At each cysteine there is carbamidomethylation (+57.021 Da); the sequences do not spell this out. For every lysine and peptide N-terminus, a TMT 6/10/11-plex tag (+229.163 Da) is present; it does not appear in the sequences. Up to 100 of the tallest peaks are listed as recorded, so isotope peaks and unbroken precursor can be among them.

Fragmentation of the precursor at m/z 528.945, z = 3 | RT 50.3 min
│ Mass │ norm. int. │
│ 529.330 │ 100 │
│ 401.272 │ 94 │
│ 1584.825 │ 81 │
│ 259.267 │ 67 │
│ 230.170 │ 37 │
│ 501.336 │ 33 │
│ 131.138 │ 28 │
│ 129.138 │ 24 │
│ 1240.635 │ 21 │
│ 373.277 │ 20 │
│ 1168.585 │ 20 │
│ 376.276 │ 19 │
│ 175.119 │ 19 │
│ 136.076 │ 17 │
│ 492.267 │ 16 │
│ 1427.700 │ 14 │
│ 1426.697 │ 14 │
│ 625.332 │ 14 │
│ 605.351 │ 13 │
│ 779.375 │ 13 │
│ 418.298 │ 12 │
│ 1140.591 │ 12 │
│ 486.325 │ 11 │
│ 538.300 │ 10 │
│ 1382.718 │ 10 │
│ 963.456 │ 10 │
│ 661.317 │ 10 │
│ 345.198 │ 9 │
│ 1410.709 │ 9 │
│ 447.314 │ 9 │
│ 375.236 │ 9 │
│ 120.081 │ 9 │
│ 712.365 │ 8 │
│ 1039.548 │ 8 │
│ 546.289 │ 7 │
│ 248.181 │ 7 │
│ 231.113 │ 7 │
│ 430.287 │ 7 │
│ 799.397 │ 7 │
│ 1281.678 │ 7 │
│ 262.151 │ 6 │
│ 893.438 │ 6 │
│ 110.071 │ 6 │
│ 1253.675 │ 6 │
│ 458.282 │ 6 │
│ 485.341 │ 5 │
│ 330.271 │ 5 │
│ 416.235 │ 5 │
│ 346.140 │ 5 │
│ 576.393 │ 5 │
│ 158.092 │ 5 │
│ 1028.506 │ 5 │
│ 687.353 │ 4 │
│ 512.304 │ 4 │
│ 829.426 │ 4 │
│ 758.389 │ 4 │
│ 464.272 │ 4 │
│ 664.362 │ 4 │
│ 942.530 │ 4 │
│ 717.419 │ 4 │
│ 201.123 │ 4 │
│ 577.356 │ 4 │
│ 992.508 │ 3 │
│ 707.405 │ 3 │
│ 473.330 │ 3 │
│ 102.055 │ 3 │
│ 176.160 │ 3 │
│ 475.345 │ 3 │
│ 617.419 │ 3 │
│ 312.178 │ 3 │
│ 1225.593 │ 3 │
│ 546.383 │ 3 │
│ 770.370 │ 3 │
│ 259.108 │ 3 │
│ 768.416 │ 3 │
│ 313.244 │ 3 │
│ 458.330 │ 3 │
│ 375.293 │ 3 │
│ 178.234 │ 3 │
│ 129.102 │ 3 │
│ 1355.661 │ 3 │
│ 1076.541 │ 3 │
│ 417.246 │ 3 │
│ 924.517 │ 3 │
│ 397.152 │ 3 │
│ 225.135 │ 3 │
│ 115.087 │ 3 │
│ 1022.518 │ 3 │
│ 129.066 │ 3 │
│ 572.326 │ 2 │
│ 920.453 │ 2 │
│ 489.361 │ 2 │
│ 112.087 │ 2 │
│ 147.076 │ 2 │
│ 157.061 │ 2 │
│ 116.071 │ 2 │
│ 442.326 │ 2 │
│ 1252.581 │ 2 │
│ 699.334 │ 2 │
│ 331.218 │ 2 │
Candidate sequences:
  DFIYRDELER (0.99)
Modifications: only the fixed ones
Molecular formula: C68[13C]4H110N17[15N]O22
Theoretical neutral mass: 1583.8147 Da
Bonds covered: 9 of 9
Fragment annotation:
102.055  imm(E)
112.087  imm(R-17)
120.081  imm(F)
129.138  reporter ion
131.138  reporter ion
136.076  imm(Y)
158.092  y1-17
175.119  y1
230.170  intact tag
345.198  b1
417.246  y3
464.272  a2
492.267  b2
546.289  y4
577.356  a3
605.351  b3
661.317  y5
768.416  b4
924.517  b5
963.456  y7-17
1022.518  b6-17
1039.548  b6
1076.541  y8-17
1140.591  a7
1168.585  b7
1240.635  y9
1253.675  a8
1281.678  b8
1382.718  a9
1410.709  b9
1584.825  p

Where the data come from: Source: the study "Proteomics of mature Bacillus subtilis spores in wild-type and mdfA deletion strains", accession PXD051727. The origin of the sample is Bacillus subtilis PY79. Experimental condition: strain: PY79; material: mature spores; extract: high pH reversed-phase peptide fraction; fraction: 2. Digestion was done with trypsin. Instrument for these spectra: Orbitrap Fusion.